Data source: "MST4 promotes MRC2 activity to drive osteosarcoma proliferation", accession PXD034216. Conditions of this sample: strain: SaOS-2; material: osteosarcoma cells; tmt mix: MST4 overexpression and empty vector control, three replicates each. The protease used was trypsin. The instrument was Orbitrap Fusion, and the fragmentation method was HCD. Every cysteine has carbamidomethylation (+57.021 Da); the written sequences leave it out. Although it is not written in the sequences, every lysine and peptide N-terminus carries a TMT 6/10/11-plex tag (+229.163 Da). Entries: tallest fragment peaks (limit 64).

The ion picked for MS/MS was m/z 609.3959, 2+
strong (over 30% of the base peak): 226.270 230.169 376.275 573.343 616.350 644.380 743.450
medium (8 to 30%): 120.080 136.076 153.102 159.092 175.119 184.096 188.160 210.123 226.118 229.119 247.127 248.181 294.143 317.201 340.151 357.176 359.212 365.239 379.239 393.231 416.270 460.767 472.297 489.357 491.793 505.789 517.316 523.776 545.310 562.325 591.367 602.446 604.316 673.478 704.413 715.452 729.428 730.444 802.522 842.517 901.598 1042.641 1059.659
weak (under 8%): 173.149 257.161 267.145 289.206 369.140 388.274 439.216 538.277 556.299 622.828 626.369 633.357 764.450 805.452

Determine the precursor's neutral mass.
With 1.00728 as the proton mass, (m/z − 1.00728) × 2 = 1216.777 Da.

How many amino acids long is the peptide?
It has 7 residues.

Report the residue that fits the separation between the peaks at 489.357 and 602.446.
The spacing comes out at 113.089. That corresponds to leucine or isoleucine (L/I), residue mass 113.084.

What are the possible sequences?
1. SVQ[Deamidated]ALIK: 0.99

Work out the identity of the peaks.
230.169: tag ion, 289.206: a1, 317.201: b1, 376.275: y1, 388.274: a2, 416.270: b2, 489.357: y2, 517.316: a3, 545.310: b3, 602.446: y3, 616.350: b4, 673.478: y4, 729.428: b5, 802.522: y5, 842.517: b6, 901.598: y6

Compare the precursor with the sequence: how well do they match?
We calculate m/z 609.3971, so the error is -2.0 ppm.

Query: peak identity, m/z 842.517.
The ion observed at m/z 842.517 is b6. It represents the first 6 residues (SVQALI), charge 1+.

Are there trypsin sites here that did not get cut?
No missed cleavages.